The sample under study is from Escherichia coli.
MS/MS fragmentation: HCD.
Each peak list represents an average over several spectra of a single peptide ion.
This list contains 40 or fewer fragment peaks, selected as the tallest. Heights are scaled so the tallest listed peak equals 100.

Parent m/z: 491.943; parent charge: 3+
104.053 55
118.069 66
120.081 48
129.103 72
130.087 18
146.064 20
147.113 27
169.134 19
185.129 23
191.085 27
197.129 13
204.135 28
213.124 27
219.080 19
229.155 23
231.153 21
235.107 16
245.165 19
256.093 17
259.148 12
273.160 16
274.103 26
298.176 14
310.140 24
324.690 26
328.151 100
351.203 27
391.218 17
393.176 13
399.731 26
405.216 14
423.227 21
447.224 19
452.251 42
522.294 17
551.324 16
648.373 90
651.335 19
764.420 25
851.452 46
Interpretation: (+14.02)-MLKPDNLPVTFGK (99%)
Molecular formula: C68H112N16O18S
Explained intensity: 54%
Cleavages seen: 8 of 12
Protein match: ADP-ribose pyrophosphatase (nudF, Q93K97)
Position in protein: 1-13
Species: Escherichia coli
Residues whose order the peaks leave open: K3-L7
Assignments: 648.37 [y6], 129.10 [y1-H2O], 118.07 [a1], 104.05 [M immonium], 120.08 [F immonium], 452.25 [y4], 204.14 [y2], 147.11 [y1], 351.20 [y3], 324.69 [y6^2+], 231.15 [a2], 146.06 [b1], 169.13 [internal PV-CO], 130.09 [y1-NH3], 551.32 [y5], 298.18 [internal PVT], 405.22 [b7-NH3^2+], 197.13 [internal PV], 259.15 [b2]